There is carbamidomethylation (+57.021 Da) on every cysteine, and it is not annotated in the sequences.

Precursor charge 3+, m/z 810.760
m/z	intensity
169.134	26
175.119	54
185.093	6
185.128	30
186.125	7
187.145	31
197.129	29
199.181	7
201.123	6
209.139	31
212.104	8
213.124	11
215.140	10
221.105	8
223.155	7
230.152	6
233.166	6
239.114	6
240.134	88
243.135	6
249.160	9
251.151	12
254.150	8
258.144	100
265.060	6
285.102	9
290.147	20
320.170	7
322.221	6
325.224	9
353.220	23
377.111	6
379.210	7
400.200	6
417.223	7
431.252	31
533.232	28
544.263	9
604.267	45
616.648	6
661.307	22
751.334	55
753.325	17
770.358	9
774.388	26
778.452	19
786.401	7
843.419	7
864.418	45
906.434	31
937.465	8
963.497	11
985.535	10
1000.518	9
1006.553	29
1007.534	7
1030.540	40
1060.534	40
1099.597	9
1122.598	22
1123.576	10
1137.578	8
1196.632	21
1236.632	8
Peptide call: GVTIPYRPKPSSSPVIFAGGQ(+0.98)DR - firm
Chemical formula: C109H172N30O33; Calculated monoisotopic mass: 2429.2703 Da; Backbone bonds with an ion: 12 of 22; Species: Homo sapiens; Precursor neutral mass: 2429.258 Da
Explained peaks: b(3) 258.144; b(3)-H2O 240.134; y(7) 751.334; y(1) 175.119; y(8) 864.418; y(6) 604.267; y(19)++ 1030.540; y(10) 1060.534; internal-TI-CO 187.145; b(20)++ 1006.553; internal-PV 197.129; y(5) 533.232; internal-PV-CO 169.134; b(4)-H2O 353.220; y(2) 290.147; y(9) 963.497; internal-TI 215.140; y(21)++ 1137.578; internal-PYR 417.223; internal-YR 320.170; internal-VT 201.123; internal-PS 185.093; a(3) 230.152

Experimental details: The sample was sourced from Homo sapiens. Conditions of this sample: material: eutopic endometrial stromal cells; clinical group: control (no endometriosis); method: SILAC spike-in standard, Q Exactive LC-MS/MS. Protein digestion was performed with trypsin. Fragmentation mode: HCD.